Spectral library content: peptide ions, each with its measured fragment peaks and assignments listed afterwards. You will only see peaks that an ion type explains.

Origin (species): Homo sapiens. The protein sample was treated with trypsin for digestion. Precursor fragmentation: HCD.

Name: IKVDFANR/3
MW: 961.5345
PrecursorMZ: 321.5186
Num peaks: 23
101.107 28 imm(K)
112.087 45 imm(R-NH3)
120.081 999 imm(F)
158.092 69 y1-NH3
175.119 329 y1
215.102 87 internal-VD
228.644 83 b4++
242.186 67 b2
254.137 28 y4++
272.135 297 y2-NH3
289.161 959 y2
343.174 35 y3-NH3
343.197 122 internal-KVD
360.198 882 y3
416.226 59 y7-H2O++
416.718 131 y7-NH3++
425.232 407 y7++
456.280 106 b4
490.264 50 internal-KVDF
507.267 267 y4
603.351 41 b5
622.293 438 y5
721.362 217 y6
Match confidence: 99%

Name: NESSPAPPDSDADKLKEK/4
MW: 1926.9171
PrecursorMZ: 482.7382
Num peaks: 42
129.103 999 y1-H2O
130.087 231 y1-NH3
147.113 237 y1
185.093 286 internal-SP
213.088 429 internal-PD
216.099 249 a2
226.083 365 b2-H2O
242.187 93 internal-KL
244.094 812 b2
256.130 127 internal-SPA
258.146 369 y2-H2O
276.157 265 y2
313.117 291 b3-H2O
343.162 89 internal-SSPA
389.132 160 internal-DSDA
400.149 852 b4-H2O
404.253 244 y3
415.150 277 internal-PDSD
416.253 170 y7++
418.159 293 b4
448.236 242 y12+++
497.201 169 b5-H2O
508.280 80 y9-H2O++
512.202 357 internal-PPDSD
515.211 226 b5
517.282 240 y9++
517.340 167 y4
568.240 91 b6-H2O
569.228 190 b6-NH3
574.796 164 y10++
586.247 230 b6
601.216 161 internal-PDSDAD
614.318 295 y11-H2O++
614.812 321 y11-NH3++
623.322 876 y11++
645.439 300 y5
662.843 231 y12-H2O++
671.849 888 y12++
760.458 133 y6
831.499 213 y7
1033.556 217 y9
1148.583 205 y10
Match confidence: 99%

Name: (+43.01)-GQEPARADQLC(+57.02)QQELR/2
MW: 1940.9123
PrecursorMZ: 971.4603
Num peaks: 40
158.092 24 y1-NH3
169.097 17 internal-PA
175.119 136 y1
201.099 15 a2
229.093 40 b2
258.109 29 internal-QE
271.176 30 y2-NH3
288.203 138 y2
358.136 19 b3
417.245 22 y3
509.199 14 b5-NH3
511.261 18 internal-PARAD
545.303 16 y4
639.318 33 internal-PARADQ
673.364 15 y5
682.324 14 b6
784.387 51 y13-NH3++
792.898 186 y13++
833.392 45 y6
851.363 51 b8-NH3
868.387 100 b8
928.470 105 y7-H2O
946.476 26 y7
962.949 999 precursor-NH3++
979.421 23 b9-NH3
996.447 20 b9
1057.509 28 y8-NH3
1074.536 152 y8
1109.531 29 b10
1189.567 37 y9
1252.530 25 b11-NH3
1260.600 69 y10
1269.552 15 b11
1270.551 15 b11 M+1
1380.591 15 b12-NH3
1399.667 24 y11-NH3
1567.761 94 y13-NH3
1637.682 29 b14-NH3
1638.680 32 b14-NH3 M+1
1750.770 16 b15-NH3
Match confidence: 99%

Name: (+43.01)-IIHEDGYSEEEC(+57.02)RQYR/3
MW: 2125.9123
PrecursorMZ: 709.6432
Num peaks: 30
129.102 289 a1
136.076 86 imm(Y)
157.097 146 b1
175.119 142 y1
239.113 66 internal-HE-CO
249.098 41 internal-HE-H2O
251.150 123 internal-IH
267.108 144 internal-HE
380.192 48 internal-IHE
382.135 62 internal-HED
391.686 87 y5++
407.238 71 b3
456.211 79 y6++
466.238 61 y3
520.730 102 y7++
619.918 670 y14+++
657.614 67 y15+++
703.968 45 precursor-NH3+++
738.810 715 y11++
765.340 45 y5-NH3
787.813 42 y12-NH3++
796.324 482 y12++
851.840 125 y13-H2O++
860.845 999 y13++
894.380 49 y6-NH3
920.865 67 y14-NH3++
929.374 584 y14++
985.915 67 y15++
1023.435 57 y7-NH3
1239.508 56 y9-NH3
Match confidence: 99%

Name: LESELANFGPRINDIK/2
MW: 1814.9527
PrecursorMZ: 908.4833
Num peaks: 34
129.103 176 y1-H2O
130.086 124 y1-NH3
147.113 632 y1
215.139 565 a2
217.082 215 internal-ES
243.134 714 b2
260.197 999 y2
312.157 125 b3-H2O
328.114 83 internal-ESE-H2O
330.165 495 b3
346.126 129 internal-ESE
375.226 101 y3
401.204 86 internal-SELA
431.217 109 a4
441.197 275 b4-H2O
459.209 634 b4
489.272 91 y4
544.295 194 a5
572.295 200 b5
622.848 111 y11++
643.340 144 b6
679.393 108 y12++
757.385 107 b7
778.897 197 b14++
787.421 460 y14++
851.937 219 y15++
852.443 255 y15++ M+1
899.977 444 precursor-NH3++
912.526 660 y8
1059.597 306 y9
1173.632 630 y10
1227.659 203 y11-NH3
1244.678 814 y11
1357.757 227 y12
Match confidence: 99%